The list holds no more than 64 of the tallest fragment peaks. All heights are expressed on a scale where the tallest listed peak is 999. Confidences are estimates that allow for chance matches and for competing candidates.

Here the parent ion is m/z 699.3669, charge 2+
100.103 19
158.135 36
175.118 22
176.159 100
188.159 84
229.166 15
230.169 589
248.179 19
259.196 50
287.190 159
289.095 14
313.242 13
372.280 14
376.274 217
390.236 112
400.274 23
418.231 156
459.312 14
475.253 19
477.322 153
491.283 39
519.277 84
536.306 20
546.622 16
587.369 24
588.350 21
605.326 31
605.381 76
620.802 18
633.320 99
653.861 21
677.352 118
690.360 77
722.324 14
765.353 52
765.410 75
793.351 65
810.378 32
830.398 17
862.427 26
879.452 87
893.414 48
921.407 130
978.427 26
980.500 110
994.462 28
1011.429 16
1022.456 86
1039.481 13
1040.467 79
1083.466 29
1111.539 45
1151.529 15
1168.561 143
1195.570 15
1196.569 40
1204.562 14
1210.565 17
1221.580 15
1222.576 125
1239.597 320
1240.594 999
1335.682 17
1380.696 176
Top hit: (tmt)-GMTNC(cam)QTK(tmt) - firm
Mods: a TMT 6/10/11-plex tag on the N-terminus, carbamidomethylation on C5 and a TMT 6/10/11-plex tag on K8; Elemental formula: C51[13C]8H102N14[15N]2O18S2; Theoretical neutral mass: 1396.7209 Da; Order not fixed by the main ion series: none
Labelled peaks:
230.17	tag ion
259.20	a1+
287.19	b1+
376.27	y1+
390.24	a2+
418.23	b2+
459.31	y2-H2O+
477.32	y2+
491.28	a3+
519.28	b3+
587.37	y3-H2O+
588.35	y3-NH3+
605.33	a4+
605.38	y3+
633.32	b4+
690.36	precursor-H2O++
765.35	a5+
765.41	y4+
793.35	b5+
862.43	y5-NH3+
879.45	y5+
893.41	a6+
921.41	b6+
980.50	y6+
994.46	a7+
1022.46	b7+
1111.54	y7+

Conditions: Organism of origin: Nematostella vectensis. Sample conditions: material: decellularized mesoglea (extracellular matrix). The peptides result from digestion with trypsin. The data come from Q Exactive.